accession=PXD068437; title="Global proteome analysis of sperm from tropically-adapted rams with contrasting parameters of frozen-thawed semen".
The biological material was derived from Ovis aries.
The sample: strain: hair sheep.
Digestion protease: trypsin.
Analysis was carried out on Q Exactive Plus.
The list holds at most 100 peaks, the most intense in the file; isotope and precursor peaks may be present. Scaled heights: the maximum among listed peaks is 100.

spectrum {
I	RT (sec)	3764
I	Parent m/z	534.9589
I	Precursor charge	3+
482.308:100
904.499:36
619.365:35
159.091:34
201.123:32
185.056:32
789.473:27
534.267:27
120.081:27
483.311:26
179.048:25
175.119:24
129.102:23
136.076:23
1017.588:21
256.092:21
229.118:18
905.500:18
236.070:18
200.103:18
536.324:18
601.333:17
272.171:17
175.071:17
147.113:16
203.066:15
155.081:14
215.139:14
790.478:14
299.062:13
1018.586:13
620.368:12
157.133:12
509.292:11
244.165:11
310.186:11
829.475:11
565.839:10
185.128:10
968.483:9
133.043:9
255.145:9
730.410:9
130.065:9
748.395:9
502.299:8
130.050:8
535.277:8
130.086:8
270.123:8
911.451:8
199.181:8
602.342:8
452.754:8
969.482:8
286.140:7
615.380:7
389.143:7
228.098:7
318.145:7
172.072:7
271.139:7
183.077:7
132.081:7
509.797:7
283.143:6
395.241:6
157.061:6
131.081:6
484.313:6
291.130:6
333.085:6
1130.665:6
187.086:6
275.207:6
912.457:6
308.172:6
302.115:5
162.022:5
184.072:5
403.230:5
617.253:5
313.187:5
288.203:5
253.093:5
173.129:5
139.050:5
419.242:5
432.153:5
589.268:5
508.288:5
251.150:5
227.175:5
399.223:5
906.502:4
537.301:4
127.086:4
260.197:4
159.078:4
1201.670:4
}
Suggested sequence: DSAQALLDGLHPLPR (99%)
Modified residues: none
Formula: C70H115N21O22
Share of listed intensity explained: 44%
Cleavages seen: 9 of 14
Interpreted peaks: 175.119 y1, 272.171 y2, 482.308 y4, 619.365 y5, 310.186 y5^2, 789.473 y7, 395.241 y7^2, 904.499 y8, 452.754 y8^2, 1017.588 y9, 509.292 y9^2, 1130.665 y10, 565.839 y10^2, 203.066 b2, 255.145 y2-17, 185.056 b2-18, 256.092 b3-18, 175.071 a2, 271.139 int(AQA), 286.140 int(LDG), 308.172 int(GLH), 313.187 int(QAL), 399.223 int(LLDG), 483.311 y4 isotope, 484.313 y4 2nd isotope, 509.797 y9^2 isotope, 620.368 y5 isotope, 790.478 y7 isotope, 905.500 y8 isotope, 906.502 y8 2nd isotope, 1018.586 y9 isotope